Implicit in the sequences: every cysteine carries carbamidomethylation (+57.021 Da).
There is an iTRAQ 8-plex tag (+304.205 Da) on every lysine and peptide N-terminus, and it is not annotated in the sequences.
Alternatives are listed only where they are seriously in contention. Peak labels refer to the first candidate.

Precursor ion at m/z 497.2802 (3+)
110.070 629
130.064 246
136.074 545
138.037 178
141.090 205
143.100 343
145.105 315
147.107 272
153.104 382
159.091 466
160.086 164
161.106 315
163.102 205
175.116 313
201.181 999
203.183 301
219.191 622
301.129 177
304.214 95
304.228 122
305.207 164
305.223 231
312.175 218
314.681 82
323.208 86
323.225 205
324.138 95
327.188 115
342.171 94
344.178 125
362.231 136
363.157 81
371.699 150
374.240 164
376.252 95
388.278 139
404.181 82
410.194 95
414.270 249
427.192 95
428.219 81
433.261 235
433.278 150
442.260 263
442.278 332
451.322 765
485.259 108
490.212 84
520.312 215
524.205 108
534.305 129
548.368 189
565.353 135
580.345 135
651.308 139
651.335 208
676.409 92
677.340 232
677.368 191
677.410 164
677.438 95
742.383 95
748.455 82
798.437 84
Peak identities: 451.322 -> y1, 677.410 -> y3, 748.455 -> y4, 442.278 -> b1, 314.681 -> b2^2, 742.383 -> b3, 371.699 -> b3^2, 414.270 -> a1, 110.070 -> imm. H, 159.091 -> imm. W
Putative peptide: HWNAPEK
Chance of being right: 0.95
Could also be: none found
Modified residues: only the fixed ones
Chemical formula: C54[13C]14H104N18[15N]2O17
Calculated monoisotopic mass: 1488.8299 Da
Intensity explained: 22%

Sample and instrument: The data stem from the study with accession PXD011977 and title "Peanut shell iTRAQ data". Sample species: Arachis hypogaea. Experimental condition: run type: fraction series; material: shell; extract: high-pH reversed-phase peptide fraction; itraq channels: mixed treatment conditions. The peptides come from proteins digested with trypsin. Instrument: TripleTOF 5600.